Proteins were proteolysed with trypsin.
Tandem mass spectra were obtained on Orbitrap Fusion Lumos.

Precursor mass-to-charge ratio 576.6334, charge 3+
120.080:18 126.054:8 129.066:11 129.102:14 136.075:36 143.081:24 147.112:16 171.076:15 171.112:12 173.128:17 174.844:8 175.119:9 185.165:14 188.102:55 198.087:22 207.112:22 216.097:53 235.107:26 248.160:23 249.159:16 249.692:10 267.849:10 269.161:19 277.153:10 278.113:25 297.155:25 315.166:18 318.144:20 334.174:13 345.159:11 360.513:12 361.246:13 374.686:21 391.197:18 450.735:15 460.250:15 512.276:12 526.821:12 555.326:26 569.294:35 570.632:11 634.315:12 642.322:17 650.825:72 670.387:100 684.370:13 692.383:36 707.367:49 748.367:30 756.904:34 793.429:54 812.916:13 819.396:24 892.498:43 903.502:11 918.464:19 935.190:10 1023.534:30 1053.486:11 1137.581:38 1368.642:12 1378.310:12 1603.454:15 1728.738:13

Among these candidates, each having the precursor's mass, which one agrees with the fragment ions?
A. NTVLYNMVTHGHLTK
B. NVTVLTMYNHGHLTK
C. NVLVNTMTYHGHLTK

Answer: A, NTVLYNMVTHGHLTK.

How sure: 99%
Annotation: y11(2+) = 650.83, a2 = 188.10, y7 = 793.43, b2 = 216.10, y12(2+) = 707.37, y8 = 892.50, y10 = 1137.58, y6 = 692.38, immonium Y = 136.08, y10(2+) = 569.29, y13(2+) = 756.90, y9 = 1023.53, y5 = 555.33, YN internal = 278.11, b3-18 = 297.16, y2 = 248.16, b2-18 = 198.09, y5-18(2+) = 269.16, LYN internal = 391.20, b3 = 315.17, y1 = 147.11, LY-28 internal = 249.16, y1-18 = 129.10, y3 = 361.25, y9(2+) = 512.28, NMV internal = 345.16, parent-18(3+) = 570.63, LY internal = 277.15